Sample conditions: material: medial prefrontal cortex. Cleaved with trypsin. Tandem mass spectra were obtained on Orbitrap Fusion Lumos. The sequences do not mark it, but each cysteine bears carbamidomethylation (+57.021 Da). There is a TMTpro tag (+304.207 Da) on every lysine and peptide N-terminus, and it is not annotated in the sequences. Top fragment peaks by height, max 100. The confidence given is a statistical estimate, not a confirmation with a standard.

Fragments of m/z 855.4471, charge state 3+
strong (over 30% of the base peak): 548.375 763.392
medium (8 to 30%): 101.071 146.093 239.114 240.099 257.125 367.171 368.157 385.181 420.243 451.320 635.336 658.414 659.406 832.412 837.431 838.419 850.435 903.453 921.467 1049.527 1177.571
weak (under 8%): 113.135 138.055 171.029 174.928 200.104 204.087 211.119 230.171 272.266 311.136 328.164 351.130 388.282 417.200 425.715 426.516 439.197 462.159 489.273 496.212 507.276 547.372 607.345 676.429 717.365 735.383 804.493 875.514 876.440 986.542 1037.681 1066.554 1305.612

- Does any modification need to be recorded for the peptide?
  The answer is no.

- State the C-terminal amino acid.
  K, that is, lysine.

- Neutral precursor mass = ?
  It is 2563.319 Da, since (m/z − 1.00728) × 3 gives that value.

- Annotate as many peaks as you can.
  y(1) +K	451.320
y(2) +P	548.375
y(3) +Q	676.429
y(4) +Q	804.493
y(5) +A	875.514
b(1) +D	420.243
b(2) +S	507.276
b(3) +Q	635.336
b(4) +Q	763.392
b(5) +S	850.435
b(6) +A	921.467
b(7) +Q	1049.527
b(8) +Q	1177.571
b(9) +Q	1305.612
y(3)-NH3	659.406
y(6)-NH3	986.542
b(5)-H2O	832.412
b(6)-H2O	903.453
a(3)	607.345
internal AQ	200.104
internal QQ	257.125
internal AQQ	328.164
internal QQQ	385.181
Imm-Q	101.071

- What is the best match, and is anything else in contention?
  * DSQQSAQQQQQQAQQPK (confidence 90%)

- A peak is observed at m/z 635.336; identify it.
  Peak m/z 635.336 -> b(3): the first 3 residues (DSQ), charge 1+.

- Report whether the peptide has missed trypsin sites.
  Zero missed sites.

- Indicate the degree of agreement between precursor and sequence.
  The error is -1.6 ppm, given a calculated m/z of 855.4485.

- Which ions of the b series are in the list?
  b1, b2, b3, b4, b5, b6, b7, b8 and b9.